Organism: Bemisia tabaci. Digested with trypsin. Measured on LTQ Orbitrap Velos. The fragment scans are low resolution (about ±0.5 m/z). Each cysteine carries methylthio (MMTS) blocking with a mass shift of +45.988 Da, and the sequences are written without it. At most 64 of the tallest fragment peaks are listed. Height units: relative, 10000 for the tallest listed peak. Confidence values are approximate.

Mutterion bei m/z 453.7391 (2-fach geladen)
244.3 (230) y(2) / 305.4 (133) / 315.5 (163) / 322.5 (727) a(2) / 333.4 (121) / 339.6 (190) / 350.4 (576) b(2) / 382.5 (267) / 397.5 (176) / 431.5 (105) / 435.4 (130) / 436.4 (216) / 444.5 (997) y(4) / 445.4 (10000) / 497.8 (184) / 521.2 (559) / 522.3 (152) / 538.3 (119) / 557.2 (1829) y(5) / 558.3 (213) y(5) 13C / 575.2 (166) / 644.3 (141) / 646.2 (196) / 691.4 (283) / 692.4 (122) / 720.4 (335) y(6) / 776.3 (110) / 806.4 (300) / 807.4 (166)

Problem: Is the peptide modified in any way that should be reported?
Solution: No, none.

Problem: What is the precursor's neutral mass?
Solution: The calculation (m/z − 1.00728) × 2 returns 905.464 Da.

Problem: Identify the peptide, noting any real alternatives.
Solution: WYIEAPK (confidence 99%)

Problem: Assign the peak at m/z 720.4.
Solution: At m/z 720.4: y(6), corresponding to the last 6 residues (YIEAPK), charge 1+.

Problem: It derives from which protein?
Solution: NADH dehydrogenase [ubiquinone] iron-sulfur protein 4, mitochondrial (BEMITA_LOCUS2985, A0A9P0A5F4), residues 155 to 161.

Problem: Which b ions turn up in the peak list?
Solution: b2.